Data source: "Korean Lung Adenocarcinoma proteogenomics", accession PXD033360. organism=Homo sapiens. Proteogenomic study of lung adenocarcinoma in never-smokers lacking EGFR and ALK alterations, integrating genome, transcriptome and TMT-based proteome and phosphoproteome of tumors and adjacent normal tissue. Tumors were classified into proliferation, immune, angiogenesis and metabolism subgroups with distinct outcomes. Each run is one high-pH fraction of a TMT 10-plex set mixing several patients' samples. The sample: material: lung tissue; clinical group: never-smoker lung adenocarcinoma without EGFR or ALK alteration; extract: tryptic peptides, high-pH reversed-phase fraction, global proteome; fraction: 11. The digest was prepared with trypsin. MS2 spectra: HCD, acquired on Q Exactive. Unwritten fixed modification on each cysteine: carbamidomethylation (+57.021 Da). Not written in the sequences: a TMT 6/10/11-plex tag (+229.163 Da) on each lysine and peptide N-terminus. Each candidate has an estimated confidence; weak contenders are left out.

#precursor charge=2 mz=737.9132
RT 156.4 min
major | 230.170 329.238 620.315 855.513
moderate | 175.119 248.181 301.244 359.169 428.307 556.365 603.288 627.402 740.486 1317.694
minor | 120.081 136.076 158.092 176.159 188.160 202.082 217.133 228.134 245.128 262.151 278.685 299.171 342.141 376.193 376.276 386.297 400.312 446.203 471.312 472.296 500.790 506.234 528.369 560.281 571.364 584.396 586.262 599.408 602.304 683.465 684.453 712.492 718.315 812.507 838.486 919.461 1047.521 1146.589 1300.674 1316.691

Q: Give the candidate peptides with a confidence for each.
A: VVQALDPFNSR
Confidence: near certain

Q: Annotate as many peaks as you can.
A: [(120.081, "imm. F"), (158.092, "y1-NH3"), (175.119, "y1"), (202.082, "internal-NS"), (217.133, "internal-PF-CO"), (228.134, "internal-VQ"), (230.170, "whole tag"), (245.128, "internal-PF"), (262.151, "y2"), (299.171, "internal-VQA"), (301.244, "a1"), (329.238, "b1"), (359.169, "y3-NH3"), (376.193, "y3"), (400.312, "a2"), (428.307, "b2"), (446.203, "internal-PFNS"), (506.234, "y4-NH3"), (528.369, "a3"), (556.365, "b3"), (599.408, "a4"), (602.304, "y5-H2O"), (603.288, "y5-NH3"), (620.315, "y5"), (627.402, "b4"), (712.492, "a5"), (718.315, "y6-NH3"), (740.486, "b5"), (838.486, "b6-NH3"), (855.513, "b6"), (919.461, "y8"), (1047.521, "y9"), (1146.589, "y10")]

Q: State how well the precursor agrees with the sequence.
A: Computed m/z 737.9144, giving -1.6 ppm error.

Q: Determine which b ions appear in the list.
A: b1, b2, b3, b4, b5 and b6.